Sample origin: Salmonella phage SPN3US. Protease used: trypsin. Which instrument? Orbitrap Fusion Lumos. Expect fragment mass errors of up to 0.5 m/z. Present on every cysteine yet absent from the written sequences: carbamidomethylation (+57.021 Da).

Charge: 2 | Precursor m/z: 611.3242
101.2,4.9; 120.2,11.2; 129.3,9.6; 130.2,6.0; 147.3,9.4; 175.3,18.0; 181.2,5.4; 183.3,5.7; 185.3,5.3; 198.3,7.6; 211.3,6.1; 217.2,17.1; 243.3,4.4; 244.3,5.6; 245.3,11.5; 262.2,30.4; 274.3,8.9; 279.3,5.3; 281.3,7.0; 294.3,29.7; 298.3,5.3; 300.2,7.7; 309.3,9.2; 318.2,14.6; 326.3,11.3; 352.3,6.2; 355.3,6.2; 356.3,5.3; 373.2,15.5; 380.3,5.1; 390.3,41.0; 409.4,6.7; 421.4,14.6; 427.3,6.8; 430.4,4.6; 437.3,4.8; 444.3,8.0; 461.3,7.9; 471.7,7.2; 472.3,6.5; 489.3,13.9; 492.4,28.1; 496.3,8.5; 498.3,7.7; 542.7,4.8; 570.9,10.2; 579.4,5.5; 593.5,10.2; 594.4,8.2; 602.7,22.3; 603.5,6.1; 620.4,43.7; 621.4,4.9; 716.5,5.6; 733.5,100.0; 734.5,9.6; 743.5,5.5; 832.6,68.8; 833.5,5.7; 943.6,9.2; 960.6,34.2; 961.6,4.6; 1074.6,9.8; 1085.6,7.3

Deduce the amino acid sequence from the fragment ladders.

The precursor at m/z 611.3242, charge 2+, has a neutral mass of 1220.634 Da.

The y ladder begins at 19.018 (water plus a proton) and is read from the C-terminus:
y1 175.3: +156.3 = R
y2 274.3: +99.0 = V
y3 421.4: +147.1 = F
y4 492.4: +71.0 = A
y5 620.4: +128.0 = K/Q
y6 733.5: +113.1 = L/I
y7 832.6: +99.1 = V
y8 960.6: +128.0 = K/Q
y9 1074.6: +114.0 = N
Gap from the last y ion to MH+: 147.0 = a gap consistent with F, or M(+15.99)

b series (read from the N-terminus; start 1.007, a proton):
b2 262.2: +261.2 = tentatively C(+57.02) + T, or F + N, or M(+15.99) + N, order unknown
b3 390.3: +128.1 = K/Q
b4 489.3: +99.0 = V

Together the steps give [147.0]N(K/Q)VL(K/Q)AFVR, with each open stretch written as its mass. Each L may be isoleucine.

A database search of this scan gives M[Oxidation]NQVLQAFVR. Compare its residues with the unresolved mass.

- M[Oxidation]: calculated 147.035, observed 147.0
Calculated mass 1220.634 Da; observed 1220.634 Da.

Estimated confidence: 99%
Fragment assignments:
y1 175.3
b2-H2O 244.3
b2-NH3 245.3
b2 262.2
y2 274.3
b3-NH3 373.2
b3 390.3
y3 421.4
a4 461.3
b4-NH3 472.3
b4 489.3
y4 492.4
precursor-H2O(2+) 602.7
y5 620.4
y5 13C 621.4
y6-NH3 716.5
y6 733.5
y6 13C 734.5
y7 832.6
y7 13C 833.5
y8-NH3 943.6
y8 960.6
y8 13C 961.6
y9 1074.6